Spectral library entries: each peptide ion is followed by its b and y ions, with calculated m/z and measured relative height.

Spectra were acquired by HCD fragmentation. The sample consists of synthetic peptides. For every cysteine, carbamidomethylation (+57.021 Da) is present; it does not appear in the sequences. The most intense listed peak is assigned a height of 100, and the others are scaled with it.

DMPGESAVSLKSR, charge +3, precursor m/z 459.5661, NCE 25
247.075 6 b2
262.151 1 y2
390.246 2 y3
424.253 2 y8(2+)
488.775 2 y9(2+)
503.330 1 y4
517.285 15 y10(2+)
565.812 100 y11(2+)
590.362 7 y5
689.430 4 y6
760.468 2 y7
847.500 4 y8
1033.564 2 y10

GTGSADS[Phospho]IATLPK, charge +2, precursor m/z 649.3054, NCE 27
147.113 26 y1
159.076 18 b2
244.166 100 y2
303.130 48 b4
357.250 23 y3
374.167 6 b5
458.297 19 y4
529.334 32 y5
570.271 15 y11(2+)
620.795 14 y12(2+)
809.417 10 y7
924.444 30 y8
995.481 23 y9
1082.513 13 y10
1139.534 15 y11

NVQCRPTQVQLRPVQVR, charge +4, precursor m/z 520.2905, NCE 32
175.119 4 y1
214.119 4 b2
492.738 2 b8(2+)
494.265 3 b12(3+)
498.309 3 y8(2+)
526.318 2 y13(3+)
547.843 3 y9(2+)
579.662 28 y14(3+)
598.367 2 y5
611.873 1 y10(2+)
622.348 100 y15(3+)
655.371 9 y16(3+)
662.396 1 y11(2+)
710.923 7 y12(2+)

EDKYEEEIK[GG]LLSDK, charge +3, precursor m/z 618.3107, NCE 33
147.113 28 y1
245.077 3 b2
262.140 28 y2
349.172 95 y3
373.172 6 b3
409.243 15 y6(2+)
462.256 74 y4
465.785 17 y7(2+)
536.235 11 b4
575.340 100 y5
594.827 1 y9(2+)
639.796 2 b9(2+)
659.348 1 y10(2+)
665.278 10 b5
740.880 2 y11(2+)
794.320 10 b6
804.928 4 y12(2+)
817.478 54 y6
862.441 2 y13(2+)
923.363 16 b7
930.562 12 y7
1036.447 12 b8
1059.604 4 y8
1188.647 2 y9

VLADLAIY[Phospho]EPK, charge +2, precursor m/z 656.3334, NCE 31
147.113 2 y1
213.160 93 b2
244.166 30 y2
284.197 14 b3
373.208 6 y3
399.224 29 b4
457.225 2 y7(2+)
512.308 7 b5
583.345 6 b6
616.238 53 y4
729.322 61 y5
800.359 100 y6
913.443 38 y7
1028.470 42 y8
1099.507 95 y9
1212.591 8 y10

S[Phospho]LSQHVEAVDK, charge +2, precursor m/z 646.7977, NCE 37
147.113 65 y1
262.140 100 y2
281.090 5 b2
361.208 16 y3
368.122 2 b3
399.211 13 y7(2+)
432.245 24 y4
506.757 9 y9(2+)
561.288 28 y5
633.239 3 b5
660.356 34 y6
797.415 33 y7
861.350 3 b7
925.474 5 y8
932.387 3 b8
1012.506 6 y9

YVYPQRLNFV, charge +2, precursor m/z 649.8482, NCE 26
118.086 1 y1
263.139 63 b2
265.155 8 y2
379.198 1 y3
426.202 11 b3
437.251 27 y7(2+)
460.753 2 b7(2+)
517.775 3 b8(2+)
518.782 51 y8(2+)
591.309 4 b9(2+)
648.383 3 y5
776.441 5 y6
807.415 2 b6
873.494 100 y7
920.499 4 b7
1034.542 9 b8
1036.557 54 y8
1135.626 3 y9
1181.610 2 b9

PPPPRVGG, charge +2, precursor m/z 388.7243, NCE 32
195.113 5 b2
291.672 33 y6(2+)
340.198 33 y7(2+)
351.208 3 b7(2+)
388.230 5 y4
485.283 38 y5
582.336 100 y6
679.389 56 y7

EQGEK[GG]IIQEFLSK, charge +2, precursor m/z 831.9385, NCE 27
147.113 12 y1
234.145 53 y2
258.108 20 b2
315.130 4 b3
347.229 28 y3
444.173 5 b4
494.297 35 y4
585.293 2 b9(2+)
610.356 21 y9(2+)
623.340 31 y5
658.828 2 b10(2+)
674.877 9 y10(2+)
686.310 11 b5
703.388 64 y11(2+)
751.398 74 y6
767.417 10 y12(2+)
799.394 15 b6
864.483 100 y7
912.479 14 b7
977.567 66 y8
1040.537 5 b8
1169.580 5 b9
1219.704 26 y9
1316.648 5 b10
1348.747 4 y10
1405.769 36 y11
1429.732 6 b11
1516.764 2 b12